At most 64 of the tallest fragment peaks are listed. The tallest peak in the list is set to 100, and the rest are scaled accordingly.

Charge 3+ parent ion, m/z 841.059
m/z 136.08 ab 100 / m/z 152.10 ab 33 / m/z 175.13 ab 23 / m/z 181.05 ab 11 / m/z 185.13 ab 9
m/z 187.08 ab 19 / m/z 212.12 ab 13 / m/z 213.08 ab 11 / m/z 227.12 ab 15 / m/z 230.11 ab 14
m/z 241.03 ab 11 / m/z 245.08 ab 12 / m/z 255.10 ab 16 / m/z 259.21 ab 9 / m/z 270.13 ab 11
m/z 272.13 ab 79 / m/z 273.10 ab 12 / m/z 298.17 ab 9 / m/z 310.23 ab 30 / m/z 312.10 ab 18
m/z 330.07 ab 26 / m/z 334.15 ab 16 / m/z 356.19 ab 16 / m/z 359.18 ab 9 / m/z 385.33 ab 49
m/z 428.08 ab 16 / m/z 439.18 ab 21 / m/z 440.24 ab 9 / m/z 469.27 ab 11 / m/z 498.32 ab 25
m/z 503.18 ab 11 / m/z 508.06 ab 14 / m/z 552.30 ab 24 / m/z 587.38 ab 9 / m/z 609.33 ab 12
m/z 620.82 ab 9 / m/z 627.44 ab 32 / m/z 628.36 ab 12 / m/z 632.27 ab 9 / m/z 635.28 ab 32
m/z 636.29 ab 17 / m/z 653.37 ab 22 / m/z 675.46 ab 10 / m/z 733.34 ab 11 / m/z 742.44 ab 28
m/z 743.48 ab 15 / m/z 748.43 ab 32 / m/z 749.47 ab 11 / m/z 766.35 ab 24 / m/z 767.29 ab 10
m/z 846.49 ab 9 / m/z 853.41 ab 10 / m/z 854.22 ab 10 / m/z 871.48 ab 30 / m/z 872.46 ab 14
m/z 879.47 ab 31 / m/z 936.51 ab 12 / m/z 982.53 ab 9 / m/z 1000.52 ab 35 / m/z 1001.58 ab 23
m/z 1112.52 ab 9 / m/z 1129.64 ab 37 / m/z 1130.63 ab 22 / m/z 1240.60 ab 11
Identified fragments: 175.13 -> y1; 272.13 -> y2; 385.33 -> y3; 498.32 -> y4; 627.44 -> y5; 742.44 -> y6; 871.48 -> y7; 1000.52 -> y8; 1129.64 -> y9; 982.53 -> y8-H2O; 1112.52 -> y9-NH3; 1240.60 -> y10-NH3; 181.05 -> b2-H3PO4; 310.23 -> b3-H3PO4; 439.18 -> b4-H3PO4; 552.30 -> b5-H3PO4; 632.27 -> b5-H2O; 653.37 -> b6-H3PO4; 733.34 -> b6-H2O; 766.35 -> b7-H3PO4; 846.49 -> b7-H2O; 879.47 -> b8-H3PO4; 936.51 -> b9-H3PO4 or y16++; 628.36 -> y5 13C; 743.48 -> y6 13C; 767.29 -> b7-H3PO4 13C; 872.46 -> y7 13C; 1001.58 -> y8 13C; 1130.63 -> y9 13C
Match: T[Phospho]PEELTILGETQEEEDEILPR (98%)
Modifications: phosphorylation on T1
Elemental formula: C104H170N25O45P
Bonds covered: 9 of 20
Protein: H(+)/Cl(-) exchange transporter 6 (Clcn6, O35454)
Protein's organism: Mus musculus
Precursor neutral mass: 2520.155 Da
Order taken from the database: T1-Q12

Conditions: Species of origin: Mus musculus. The experiment used Orbitrap Fusion Lumos as its mass spectrometer. Low-resolution MS/MS; allow 0.5 m/z on fragment masses.